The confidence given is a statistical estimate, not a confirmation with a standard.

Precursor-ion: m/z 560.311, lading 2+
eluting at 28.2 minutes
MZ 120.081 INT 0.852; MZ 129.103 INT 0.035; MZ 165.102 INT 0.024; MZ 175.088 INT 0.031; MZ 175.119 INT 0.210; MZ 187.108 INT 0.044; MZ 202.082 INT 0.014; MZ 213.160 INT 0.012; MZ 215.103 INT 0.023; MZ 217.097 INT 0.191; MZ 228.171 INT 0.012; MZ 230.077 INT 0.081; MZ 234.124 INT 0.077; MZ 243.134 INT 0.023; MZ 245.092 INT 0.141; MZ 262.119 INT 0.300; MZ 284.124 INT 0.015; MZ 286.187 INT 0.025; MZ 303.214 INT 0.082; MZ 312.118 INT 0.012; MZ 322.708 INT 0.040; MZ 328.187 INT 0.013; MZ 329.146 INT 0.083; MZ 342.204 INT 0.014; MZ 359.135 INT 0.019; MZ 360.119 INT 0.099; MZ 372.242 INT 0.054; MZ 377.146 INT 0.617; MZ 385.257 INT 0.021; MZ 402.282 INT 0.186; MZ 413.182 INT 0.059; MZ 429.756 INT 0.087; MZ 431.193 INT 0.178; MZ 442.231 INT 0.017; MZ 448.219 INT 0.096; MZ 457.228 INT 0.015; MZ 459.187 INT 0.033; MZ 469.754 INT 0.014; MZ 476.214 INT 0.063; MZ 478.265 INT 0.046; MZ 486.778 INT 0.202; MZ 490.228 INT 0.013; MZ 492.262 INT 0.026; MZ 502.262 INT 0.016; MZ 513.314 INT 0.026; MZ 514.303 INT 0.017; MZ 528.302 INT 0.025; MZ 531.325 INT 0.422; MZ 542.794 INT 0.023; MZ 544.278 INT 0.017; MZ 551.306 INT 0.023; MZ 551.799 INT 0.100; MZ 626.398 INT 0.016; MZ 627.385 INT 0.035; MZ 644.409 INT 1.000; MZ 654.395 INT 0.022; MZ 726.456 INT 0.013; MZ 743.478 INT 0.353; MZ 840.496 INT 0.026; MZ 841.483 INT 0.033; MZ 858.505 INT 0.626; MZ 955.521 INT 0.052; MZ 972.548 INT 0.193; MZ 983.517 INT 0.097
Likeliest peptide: FNDVLEVKR
Confidence: firm, 99%
Chemical formula: C50H82N14O15 | Monoisotopic mass: 1118.6084 Da | Matched intensity: 89% | Observed mass: 1118.607 Da
Labelled peaks:
mz,ion
120.081,Imm-F
175.119,y1
187.108,internal DV-CO
202.082,internal ND-CO
213.160,internal VL
215.103,internal DV
228.171,internal VK
230.077,internal ND
234.124,a2
243.134,internal LE
245.092,b2-NH3
262.119,b2
286.187,y2-NH3
303.214,y2
322.708,y5^2
328.187,internal DVL
329.146,internal NDV
342.204,internal VLE
359.135,b3-H2O
360.119,b3-NH3
372.242,y6^2
377.146,b3
385.257,y3-NH3
402.282,y3
429.756,y7^2
442.231,internal NDVL
448.219,a4
457.228,internal DVLE
459.187,b4-NH3
476.214,b4
478.265,y8-NH3^2
486.778,y8^2
513.314,y4-H2O
514.303,y4-NH3
531.325,y4
551.306,p-H2O^2
551.799,p-NH3^2
626.398,y5-H2O
627.385,y5-NH3
644.409,y5
726.456,y6-NH3
743.478,y6
840.496,y7-H2O
841.483,y7-NH3
858.505,y7
955.521,y8-NH3
972.548,y8

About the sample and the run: The sample: run type: standard. Fragmentation was carried out by HCD. Source: synthetic peptides.